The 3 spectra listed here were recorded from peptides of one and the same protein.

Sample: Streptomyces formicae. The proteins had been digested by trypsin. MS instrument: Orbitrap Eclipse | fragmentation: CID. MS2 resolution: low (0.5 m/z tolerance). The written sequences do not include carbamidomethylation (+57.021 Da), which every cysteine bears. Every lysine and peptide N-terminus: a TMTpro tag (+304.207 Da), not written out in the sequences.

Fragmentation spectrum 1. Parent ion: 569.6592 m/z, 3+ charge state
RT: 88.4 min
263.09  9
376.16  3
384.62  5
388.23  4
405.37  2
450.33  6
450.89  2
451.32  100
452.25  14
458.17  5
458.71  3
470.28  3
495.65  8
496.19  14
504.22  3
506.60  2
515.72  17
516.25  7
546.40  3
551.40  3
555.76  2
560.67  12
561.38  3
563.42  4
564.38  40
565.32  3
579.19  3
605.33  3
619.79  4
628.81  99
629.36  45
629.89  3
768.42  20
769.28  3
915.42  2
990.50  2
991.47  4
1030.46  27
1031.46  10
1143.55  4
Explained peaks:
ion	m/z
b5++	384.62
a2	405.37
y1	451.32
y1 iso1	452.25
b6++	458.17
y5++	470.28
b7++	515.72
y2-H2O	546.40
y2	564.38
y2 iso1	565.32
b4	605.33
b9-H2O++	619.79
b9++	628.81
b5	768.42
b5 iso1	769.28
b6	915.42
b7	1030.46
b7 iso1	1031.46
b8	1143.55
First choice: AGDGYFDLLK, 0.99

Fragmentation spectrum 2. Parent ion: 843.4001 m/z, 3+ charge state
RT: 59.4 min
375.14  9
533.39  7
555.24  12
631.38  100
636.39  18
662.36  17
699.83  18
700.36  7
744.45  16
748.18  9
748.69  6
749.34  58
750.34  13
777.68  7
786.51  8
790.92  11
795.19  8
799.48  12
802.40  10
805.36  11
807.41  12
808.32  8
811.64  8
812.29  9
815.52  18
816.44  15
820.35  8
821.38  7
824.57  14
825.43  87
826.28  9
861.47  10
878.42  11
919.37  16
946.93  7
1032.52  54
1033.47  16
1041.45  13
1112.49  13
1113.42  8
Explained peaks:
ion	m/z
y6++	375.14
y4	555.24
b3	636.39
b11-H2O++	699.83
b12++	744.45
y13++	748.69
y6	749.34
y6 iso1	750.34
b5-H2O	786.51
y14++	805.36
y7	878.42
b6	919.37
y17++	946.93
b7	1032.52
b7 iso1	1033.47
y8	1041.45
y9	1112.49
First choice: DTDPADLPDTAAYEPPDHQR, 0.99

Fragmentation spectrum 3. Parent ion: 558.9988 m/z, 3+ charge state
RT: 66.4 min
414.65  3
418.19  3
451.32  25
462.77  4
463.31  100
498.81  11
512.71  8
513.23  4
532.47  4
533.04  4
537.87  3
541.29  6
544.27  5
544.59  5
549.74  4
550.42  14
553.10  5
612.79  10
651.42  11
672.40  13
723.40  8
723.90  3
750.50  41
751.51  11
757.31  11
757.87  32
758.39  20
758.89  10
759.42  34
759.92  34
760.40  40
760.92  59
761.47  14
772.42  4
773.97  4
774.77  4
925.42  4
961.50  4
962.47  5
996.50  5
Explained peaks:
ion	m/z
y1	451.32
b4++	463.31
b5++	512.71
y2	550.42
prec-H2O+++	553.10
b7++	612.79
y3	651.42
y4	750.50
y4 iso1	751.51
b4	925.42
First choice: RWYDVTVK, 0.99

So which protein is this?
phospholipase C (KY5_7016, A0A291QKM9).

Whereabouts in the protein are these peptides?
AGDGYFDLLK (277-286), DTDPADLPDTAAYEPPDHQR (454-473), RWYDVTVK (648-655).

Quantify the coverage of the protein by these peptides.
They cover 38 of 685 residues (6%).